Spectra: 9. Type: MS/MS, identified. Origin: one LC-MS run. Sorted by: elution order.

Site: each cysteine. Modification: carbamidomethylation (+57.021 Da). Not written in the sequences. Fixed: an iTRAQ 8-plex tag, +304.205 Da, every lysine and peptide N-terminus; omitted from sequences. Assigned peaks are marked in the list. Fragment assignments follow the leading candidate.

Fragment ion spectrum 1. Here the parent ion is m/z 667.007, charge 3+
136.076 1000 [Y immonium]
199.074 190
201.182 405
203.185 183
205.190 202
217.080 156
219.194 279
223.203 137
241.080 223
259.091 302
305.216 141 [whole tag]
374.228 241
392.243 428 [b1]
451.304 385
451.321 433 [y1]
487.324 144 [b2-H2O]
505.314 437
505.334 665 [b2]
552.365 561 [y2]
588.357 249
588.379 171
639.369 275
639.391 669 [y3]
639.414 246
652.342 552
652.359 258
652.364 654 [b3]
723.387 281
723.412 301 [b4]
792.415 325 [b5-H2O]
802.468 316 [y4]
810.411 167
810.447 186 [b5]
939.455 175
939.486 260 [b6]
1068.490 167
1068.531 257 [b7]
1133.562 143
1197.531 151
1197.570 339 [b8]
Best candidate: SLM[Oxidation]ASEEEYSTK
ID confidence: very strong, 99%
Bond coverage: 11 of 11
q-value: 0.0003

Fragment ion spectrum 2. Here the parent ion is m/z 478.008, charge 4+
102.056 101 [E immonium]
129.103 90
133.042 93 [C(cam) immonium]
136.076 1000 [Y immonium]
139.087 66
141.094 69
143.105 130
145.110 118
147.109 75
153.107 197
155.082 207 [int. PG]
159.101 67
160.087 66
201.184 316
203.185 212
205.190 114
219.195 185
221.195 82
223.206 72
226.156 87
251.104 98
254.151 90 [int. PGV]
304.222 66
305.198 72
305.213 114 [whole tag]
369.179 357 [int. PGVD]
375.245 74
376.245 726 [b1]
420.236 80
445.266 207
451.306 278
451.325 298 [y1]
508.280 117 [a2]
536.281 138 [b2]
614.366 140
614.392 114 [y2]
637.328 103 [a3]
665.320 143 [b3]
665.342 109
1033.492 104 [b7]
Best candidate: ACEPGVDYVYK
ID confidence: strong, 90%
Bond coverage: 6 of 10
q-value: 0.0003

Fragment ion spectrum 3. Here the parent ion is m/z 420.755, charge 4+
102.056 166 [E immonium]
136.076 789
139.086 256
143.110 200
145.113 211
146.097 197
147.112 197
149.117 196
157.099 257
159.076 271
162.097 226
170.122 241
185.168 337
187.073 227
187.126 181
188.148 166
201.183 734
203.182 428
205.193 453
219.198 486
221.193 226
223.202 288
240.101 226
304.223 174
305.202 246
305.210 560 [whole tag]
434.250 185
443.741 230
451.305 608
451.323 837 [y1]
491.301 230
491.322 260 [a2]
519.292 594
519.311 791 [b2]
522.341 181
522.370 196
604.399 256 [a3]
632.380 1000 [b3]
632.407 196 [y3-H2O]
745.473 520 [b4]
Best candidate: DVILVGEQAK
ID confidence: strong, 90%
Bond coverage: 4 of 9
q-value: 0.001

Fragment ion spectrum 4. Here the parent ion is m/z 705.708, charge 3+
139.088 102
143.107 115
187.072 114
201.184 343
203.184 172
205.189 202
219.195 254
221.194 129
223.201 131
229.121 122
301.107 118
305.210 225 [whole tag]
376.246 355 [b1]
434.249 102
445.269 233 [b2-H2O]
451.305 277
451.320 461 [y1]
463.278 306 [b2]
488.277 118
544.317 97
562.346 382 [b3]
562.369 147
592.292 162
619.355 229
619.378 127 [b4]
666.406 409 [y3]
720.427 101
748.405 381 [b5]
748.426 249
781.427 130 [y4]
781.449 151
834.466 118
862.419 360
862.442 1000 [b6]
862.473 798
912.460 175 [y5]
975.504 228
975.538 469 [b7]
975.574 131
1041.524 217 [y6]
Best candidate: ASVGENLVEMDSQK
ID confidence: very strong, 99%
Bond coverage: 12 of 13
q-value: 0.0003

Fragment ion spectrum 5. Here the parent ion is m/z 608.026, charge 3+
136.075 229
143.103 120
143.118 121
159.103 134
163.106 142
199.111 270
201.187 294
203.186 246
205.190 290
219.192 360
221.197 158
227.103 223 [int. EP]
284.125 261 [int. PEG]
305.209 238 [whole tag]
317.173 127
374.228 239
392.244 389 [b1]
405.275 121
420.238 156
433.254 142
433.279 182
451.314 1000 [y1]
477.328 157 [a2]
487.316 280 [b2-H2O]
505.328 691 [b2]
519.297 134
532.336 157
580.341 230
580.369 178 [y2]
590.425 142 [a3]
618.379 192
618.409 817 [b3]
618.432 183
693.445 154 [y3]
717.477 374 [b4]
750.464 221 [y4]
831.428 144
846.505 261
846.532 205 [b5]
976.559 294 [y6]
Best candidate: SLLVEPEGLEK
ID confidence: strong, 95%
Bond coverage: 9 of 10
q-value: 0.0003

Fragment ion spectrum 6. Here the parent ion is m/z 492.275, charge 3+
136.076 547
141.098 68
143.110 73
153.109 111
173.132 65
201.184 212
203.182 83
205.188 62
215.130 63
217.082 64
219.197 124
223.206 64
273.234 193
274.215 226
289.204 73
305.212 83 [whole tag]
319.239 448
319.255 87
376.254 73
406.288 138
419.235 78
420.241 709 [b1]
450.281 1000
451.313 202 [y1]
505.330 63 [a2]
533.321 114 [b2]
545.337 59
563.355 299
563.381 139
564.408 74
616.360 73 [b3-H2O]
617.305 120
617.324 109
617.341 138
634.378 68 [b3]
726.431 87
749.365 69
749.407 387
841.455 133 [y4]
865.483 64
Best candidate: DLTCMVK
ID confidence: strong, 95%
Bond coverage: 4 of 6
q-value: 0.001

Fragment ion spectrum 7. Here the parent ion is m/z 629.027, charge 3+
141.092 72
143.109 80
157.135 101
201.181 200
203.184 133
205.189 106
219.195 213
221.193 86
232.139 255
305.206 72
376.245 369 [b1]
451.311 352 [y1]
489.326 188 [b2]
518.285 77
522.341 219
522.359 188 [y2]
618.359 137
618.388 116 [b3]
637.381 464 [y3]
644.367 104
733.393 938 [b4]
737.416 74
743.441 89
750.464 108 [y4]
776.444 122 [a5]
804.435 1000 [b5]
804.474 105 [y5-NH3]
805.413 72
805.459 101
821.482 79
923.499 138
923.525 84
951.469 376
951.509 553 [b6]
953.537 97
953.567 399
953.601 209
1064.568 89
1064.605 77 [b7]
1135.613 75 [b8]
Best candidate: ALEDAFLAIDAK
ID confidence: very strong, 99%
Bond coverage: 11 of 11
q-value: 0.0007

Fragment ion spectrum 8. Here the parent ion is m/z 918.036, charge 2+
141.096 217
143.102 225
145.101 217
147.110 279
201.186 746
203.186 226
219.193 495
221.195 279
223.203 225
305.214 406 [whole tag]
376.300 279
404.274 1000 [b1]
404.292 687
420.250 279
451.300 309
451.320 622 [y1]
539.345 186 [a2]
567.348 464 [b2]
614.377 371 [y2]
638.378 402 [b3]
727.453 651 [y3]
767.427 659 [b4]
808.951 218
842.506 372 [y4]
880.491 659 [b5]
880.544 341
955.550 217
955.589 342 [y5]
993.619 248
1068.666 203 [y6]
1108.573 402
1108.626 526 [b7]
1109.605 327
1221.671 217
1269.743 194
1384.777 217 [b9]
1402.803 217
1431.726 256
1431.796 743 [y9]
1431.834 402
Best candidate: VYAELIDLYK
ID confidence: very strong, 99%
Bond coverage: 9 of 9
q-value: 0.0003

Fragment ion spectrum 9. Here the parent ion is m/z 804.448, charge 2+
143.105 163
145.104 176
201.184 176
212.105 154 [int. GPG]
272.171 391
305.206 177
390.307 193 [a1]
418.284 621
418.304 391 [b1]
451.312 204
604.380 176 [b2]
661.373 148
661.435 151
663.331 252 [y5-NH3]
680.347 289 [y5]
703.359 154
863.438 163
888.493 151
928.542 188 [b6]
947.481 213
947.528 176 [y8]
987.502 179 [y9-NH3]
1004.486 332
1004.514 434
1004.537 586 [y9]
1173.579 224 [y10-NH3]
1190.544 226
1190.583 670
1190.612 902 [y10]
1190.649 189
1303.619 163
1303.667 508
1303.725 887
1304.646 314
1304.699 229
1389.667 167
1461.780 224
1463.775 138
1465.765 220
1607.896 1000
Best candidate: LWGPGLPNFFR
ID confidence: strong, 90%
Bond coverage: 4 of 10
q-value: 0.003

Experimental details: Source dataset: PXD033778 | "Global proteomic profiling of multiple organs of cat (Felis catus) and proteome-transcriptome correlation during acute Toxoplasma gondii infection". Derived from Felis catus. Sample details: time: 7 days post-infection. Digest: trypsin. Data were collected on TripleTOF 5600.